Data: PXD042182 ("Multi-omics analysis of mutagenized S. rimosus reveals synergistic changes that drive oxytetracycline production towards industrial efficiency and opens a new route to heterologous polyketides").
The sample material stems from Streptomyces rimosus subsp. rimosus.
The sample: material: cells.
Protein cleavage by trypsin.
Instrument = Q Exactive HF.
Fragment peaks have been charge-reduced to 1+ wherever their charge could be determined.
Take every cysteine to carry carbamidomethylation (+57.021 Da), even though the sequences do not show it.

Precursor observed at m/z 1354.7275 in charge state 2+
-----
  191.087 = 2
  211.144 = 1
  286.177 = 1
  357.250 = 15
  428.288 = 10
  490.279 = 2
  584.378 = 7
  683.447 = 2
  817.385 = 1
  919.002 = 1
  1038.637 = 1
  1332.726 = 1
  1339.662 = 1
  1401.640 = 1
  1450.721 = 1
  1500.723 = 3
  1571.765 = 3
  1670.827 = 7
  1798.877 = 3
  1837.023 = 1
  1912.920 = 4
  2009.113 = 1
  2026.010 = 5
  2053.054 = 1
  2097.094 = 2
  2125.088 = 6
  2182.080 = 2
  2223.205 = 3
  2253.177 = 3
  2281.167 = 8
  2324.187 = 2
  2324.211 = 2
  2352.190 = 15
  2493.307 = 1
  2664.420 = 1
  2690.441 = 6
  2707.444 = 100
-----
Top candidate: TLAAEGLTDEERDVAVQNLVGVAPLK
Estimated confidence: 99%
Modified residues: none
Chemical formula: C117H198N32O41
Monoisotopic mass: 2707.4392 Da
Precursor mass error: +0.5 ppm
Cleavages seen: 14 of 25
From protein: Peptidase M16 inactive domain protein (SRIMR7_10005, A0ABY3YWU7)
Protein's organism: Streptomyces rimosus
Neutral mass: 2707.440 Da
Explained peaks:
357.250,y3
428.288,y4
584.378,y6
683.447,y7
1038.637,y10
1837.023,y17
919.002,y17++
2223.205,y21
286.177,b3
1401.640,b13
1500.723,b14
1571.765,b15
1670.827,b16
1798.877,b17
1912.920,b18
2026.010,b19
2125.088,b20
2182.080,b21
2281.167,b22
2352.190,b23
2097.094,a20
2253.177,a22
2324.211,a23
211.144,PL internal